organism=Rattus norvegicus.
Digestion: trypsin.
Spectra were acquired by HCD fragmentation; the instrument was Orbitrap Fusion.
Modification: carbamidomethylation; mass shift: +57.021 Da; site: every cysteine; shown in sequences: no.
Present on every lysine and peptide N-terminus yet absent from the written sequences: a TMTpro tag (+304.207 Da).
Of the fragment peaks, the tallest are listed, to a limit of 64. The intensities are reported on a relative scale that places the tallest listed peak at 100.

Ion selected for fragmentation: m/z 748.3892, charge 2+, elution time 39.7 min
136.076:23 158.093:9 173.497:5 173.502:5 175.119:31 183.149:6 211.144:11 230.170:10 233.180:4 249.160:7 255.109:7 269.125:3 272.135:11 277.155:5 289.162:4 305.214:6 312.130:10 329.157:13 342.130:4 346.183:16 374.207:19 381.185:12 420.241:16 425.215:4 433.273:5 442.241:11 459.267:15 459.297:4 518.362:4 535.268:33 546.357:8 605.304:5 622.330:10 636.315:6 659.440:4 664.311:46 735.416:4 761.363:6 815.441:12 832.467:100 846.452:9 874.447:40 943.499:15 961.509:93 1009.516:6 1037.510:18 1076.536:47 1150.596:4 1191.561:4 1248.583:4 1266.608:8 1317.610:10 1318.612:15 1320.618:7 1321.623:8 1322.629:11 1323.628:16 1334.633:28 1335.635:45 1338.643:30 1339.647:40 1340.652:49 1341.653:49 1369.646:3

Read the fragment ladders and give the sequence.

Converting the precursor at m/z 748.3892 (2+) to neutral mass gives 1494.764 Da.

Series: y; read from: C-terminus; start: water plus a proton (19.018):
y1 175.119: +156.101 = R
y2 289.162: +114.043 = N
y3 346.183: +57.021 = G
y4 459.267: +113.084 = L/I
y5 622.330: +163.063 = Y
y6 735.416: +113.086 = L/I
y7 832.467: +97.051 = P
y8 961.509: +129.042 = E
y9 1076.536: +115.027 = D
Beyond the last y ion, up to the whole peptide (MH+): 419.24 = D with the terminal +304.21

b series, N-terminal end first, starting from the mass of a proton (1.007):
b1 420.241: +419.234 = D with the terminal +304.21
b2 535.268: +115.027 = D
b3 664.311: +129.043 = E
b4 761.363: +97.052 = P
b5 874.447: +113.084 = L/I
b6 1037.510: +163.063 = Y
b7 1150.596: +113.086 = L/I
From the last b ion to the whole peptide (MH+, less water): 327.16 = residues not identified by this step

The assignment is DDEPLYIGNR, and calculation gives its mass as 1494.764 Da. The steps do not tell L from I, so the letters chosen there are not shown by the ladders.

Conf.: 0.99
Fragment ions: 136.076 Y immonium | 158.093 y1-NH3 | 175.119 y1 | 183.149 int(PL-CO) | 211.144 int(PL) | 249.160 int(LY-CO) | 272.135 y2-NH3 | 277.155 int(LY) | 289.162 y2 | 305.214 cleaved tag | 329.157 y3-NH3 | 342.130 int(DEP) | 346.183 y3 | 374.207 int(PLY) | 420.241 b1 | 442.241 y4-NH3 | 459.267 y4 | 535.268 b2 | 605.304 y5-NH3 | 622.330 y5 | 636.315 a3 | 664.311 b3 | 735.416 y6 | 761.363 b4 | 815.441 y7-NH3 | 832.467 y7 | 846.452 a5 | 874.447 b5 | 943.499 y8-H2O | 961.509 y8 | 1009.516 a6 | 1037.510 b6 | 1076.536 y9 | 1150.596 b7